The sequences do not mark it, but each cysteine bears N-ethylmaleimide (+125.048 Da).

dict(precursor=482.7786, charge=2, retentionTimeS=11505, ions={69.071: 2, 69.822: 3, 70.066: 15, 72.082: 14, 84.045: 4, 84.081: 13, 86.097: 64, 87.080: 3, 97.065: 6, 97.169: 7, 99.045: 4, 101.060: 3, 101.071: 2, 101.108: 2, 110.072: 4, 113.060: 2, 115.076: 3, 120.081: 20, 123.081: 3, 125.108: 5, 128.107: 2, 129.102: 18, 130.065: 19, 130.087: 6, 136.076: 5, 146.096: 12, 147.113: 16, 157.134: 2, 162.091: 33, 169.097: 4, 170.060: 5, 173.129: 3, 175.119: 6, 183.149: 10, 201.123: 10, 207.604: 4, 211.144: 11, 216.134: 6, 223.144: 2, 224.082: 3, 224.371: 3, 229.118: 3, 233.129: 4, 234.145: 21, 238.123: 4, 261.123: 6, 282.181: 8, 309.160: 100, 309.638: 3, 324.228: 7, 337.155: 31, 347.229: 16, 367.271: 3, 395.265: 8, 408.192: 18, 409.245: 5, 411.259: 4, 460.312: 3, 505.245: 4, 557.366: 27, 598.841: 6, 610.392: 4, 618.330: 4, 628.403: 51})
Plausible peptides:
#1 [Delta:H(2)C(2)]-FYAPILSK | 70%
#2 something else | 30%
Ion assignments:
147.11 → y(1)
234.15 → y(2)
347.23 → y(3)
460.31 → y(4)
557.37 → y(5)
628.40 → y(6)
337.16 → b(2)
408.19 → b(3)
505.25 → b(4)
618.33 → b(5)
129.10 → y(1)-H2O
130.09 → y(1)-NH3
216.13 → y(2)-H2O
610.39 → y(6)-H2O
146.10 → a(1)
309.16 → a(2)
169.10 → AP internal
173.13 → LS-CO internal
183.15 → PI-CO internal
201.12 → LS internal
211.14 → PI internal
282.18 → API internal
324.23 → PIL internal
395.27 → APIL internal
411.26 → PILS internal
70.07 → imm. P
84.08 → imm. K-NH3
86.10 → imm. L/I
101.11 → imm. K
120.08 → imm. F
136.08 → imm. Y

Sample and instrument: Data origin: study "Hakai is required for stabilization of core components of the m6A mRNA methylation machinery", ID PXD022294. The specimen is from Drosophila melanogaster. Conditions of this sample: strain: S2R+; material: cells; genotype: control knockdown (lacZ dsRNA). The proteins had been digested by trypsin. Recorded with HCD fragmentation (instrument: Q Exactive Plus).